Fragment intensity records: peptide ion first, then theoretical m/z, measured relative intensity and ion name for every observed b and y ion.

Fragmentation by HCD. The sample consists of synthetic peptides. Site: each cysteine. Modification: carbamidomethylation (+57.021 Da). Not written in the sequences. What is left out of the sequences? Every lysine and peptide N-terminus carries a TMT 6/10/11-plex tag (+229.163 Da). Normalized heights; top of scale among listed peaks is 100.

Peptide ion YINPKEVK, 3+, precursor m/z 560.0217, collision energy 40
[376.276 100] [y1]
[393.234 63] [b1]
[475.344 30] [y2]
[481.326 3] [y4^2]
[506.318 40] [b2]
[529.852 67] [y5^2]
[537.839 12] [b5^2]
[586.874 41] [y6^2]
[602.361 24] [b6^2]
[604.387 31] [y3]
[620.361 51] [b3]
[643.416 32] [y7^2]
[651.895 10] [b7^2]
[1058.697 11] [y5]

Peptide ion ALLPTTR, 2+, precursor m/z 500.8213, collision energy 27
[175.119 100] [y1]
[276.167 7] [y2]
[301.207 34] [b1]
[414.291 34] [b2]
[474.267 26] [y4]
[527.375 98] [b3]
[587.351 14] [y5]
[624.428 1] [b4]
[700.435 17] [y6]
[725.476 19] [b5]
[826.524 18] [b6]

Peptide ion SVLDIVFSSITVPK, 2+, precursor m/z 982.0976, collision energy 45
[317.202 30] [b1]
[376.276 12] [y1]
[416.271 22] [b2]
[473.328 48] [y2]
[529.355 11] [b3]
[572.397 5] [y3]
[644.382 100] [b4]
[673.445 2] [y4]
[757.466 30] [b5]
[856.534 18] [b6]
[1003.603 4] [b7]
[1090.635 2] [b8]

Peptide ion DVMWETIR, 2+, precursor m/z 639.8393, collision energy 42
[175.119 92] [y1]
[288.203 11] [y2]
[345.197 83] [b1]
[389.251 31] [y3]
[444.266 69] [b2]
[518.293 6] [y4]
[575.306 100] [b3]
[704.373 7] [y5]
[761.385 31] [b4]
[835.413 9] [y6]
[890.428 29] [b5]
[934.482 25] [y7]
[991.476 7] [b6]

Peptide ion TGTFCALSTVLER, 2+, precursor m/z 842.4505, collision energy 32
[175.119 100] [y1]
[304.162 8] [y2]
[331.218 42] [b1]
[388.239 16] [b2]
[417.246 10] [y3]
[489.287 28] [b3]
[516.314 7] [y4]
[617.362 8] [y5]
[636.355 17] [b4]
[704.394 18] [y6]
[796.386 20] [b5]
[817.478 12] [y7]
[867.423 40] [b6]
[888.515 16] [y8]
[980.507 25] [b7]
[1048.546 19] [y9]
[1067.539 12] [b8]
[1168.587 12] [b9]
[1195.614 18] [y10]
[1267.655 12] [b10]
[1296.662 8] [y11]
[1353.683 30] [y12]
[1380.740 9] [b11]
[1509.782 21] [b12]

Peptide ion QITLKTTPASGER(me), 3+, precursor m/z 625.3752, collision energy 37
[189.135 100] [y1]
[358.229 59] [b1]
[462.231 6] [y4]
[471.313 23] [b2]
[521.855 32] [b5^2]
[533.268 2] [y5]
[572.379 40] [b6^2]
[595.341 21] [y9^2]
[622.903 71] [b7^2]
[630.321 50] [y6]
[651.883 16] [y10^2]
[685.445 12] [b4]
[702.406 32] [y11^2]
[706.948 17] [b9^2]
[731.368 15] [y7]
[750.464 13] [b10^2]
[758.948 39] [y12^2]
[778.974 11] [b11^2]
[832.416 23] [y8]
[843.496 37] [b12^2]
[1189.674 3] [y9]

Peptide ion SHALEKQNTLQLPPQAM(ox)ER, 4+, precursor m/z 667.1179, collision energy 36
[175.119 17] [y1]
[227.634 8] [b2^2]
[263.153 15] [b3^2]
[304.162 3] [y2]
[317.202 5] [b1]
[319.695 12] [b4^2]
[374.176 26] [y6^2]
[375.566 12] [b6^3]
[384.216 10] [b5^2]
[418.252 16] [b7^3]
[422.703 88] [y7^2]
[454.261 16] [b2]
[456.266 39] [b8^3]
[489.949 53] [b9^3]
[522.234 6] [y4]
[525.298 17] [b3]
[527.644 11] [b10^3]
[562.845 28] [b6^2]
[570.330 18] [b11^3]
[608.024 6] [b12^3]
[626.874 18] [b7^2]
[638.382 8] [b4]
[650.293 5] [y5]
[683.896 31] [b8^2]
[734.420 46] [b9^2]
[747.345 44] [y6]
[767.425 8] [b5]
[790.962 61] [b10^2]
[831.117 3] [b18^3]
[844.398 88] [y7]
[854.991 100] [b11^2]
[911.533 16] [b12^2]
[957.482 13] [y8]
[1085.541 8] [y9]

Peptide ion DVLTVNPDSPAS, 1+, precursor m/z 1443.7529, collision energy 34
[274.140 13] [y3]
[345.197 46] [b1]
[361.172 5] [y4]
[444.266 58] [b2]
[557.350 71] [b3]
[573.251 9] [y6]
[658.397 100] [b4]
[687.294 3] [y7]
[757.466 43] [b5]
[871.509 62] [b6]
[968.561 4] [b7]
[1083.588 14] [b8]
[1170.620 5] [b9]

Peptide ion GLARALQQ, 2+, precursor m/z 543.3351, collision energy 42
[147.076 70] [y1]
[275.135 18] [y2]
[287.192 36] [b1]
[314.211 100] [b4^2]
[349.729 36] [b5^2]
[400.276 73] [b2]
[406.271 42] [b6^2]
[470.301 76] [b7^2]
[471.313 79] [b3]
[615.357 9] [y5]
[627.414 9] [b4]
[686.394 24] [y6]
[799.478 30] [y7]
[811.535 18] [b6]

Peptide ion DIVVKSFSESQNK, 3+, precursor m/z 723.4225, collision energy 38
[345.197 100] [b1]
[376.276 36] [y1]
[458.281 49] [b2]
[490.319 17] [y2]
[507.342 10] [b5^2]
[550.858 9] [b6^2]
[557.350 43] [b3]
[618.377 7] [y3]
[624.392 4] [b7^2]
[656.418 19] [b4]
[667.908 5] [b8^2]
[705.409 14] [y4]
[732.429 7] [b9^2]
[756.925 4] [y9^2]
[775.945 2] [b10^2]
[806.459 3] [y10^2]
[834.452 4] [y5]
[855.993 3] [y11^2]
[912.535 3] [y12^2]
[921.484 10] [y6]
[1068.552 3] [y7]
[1155.584 9] [y8]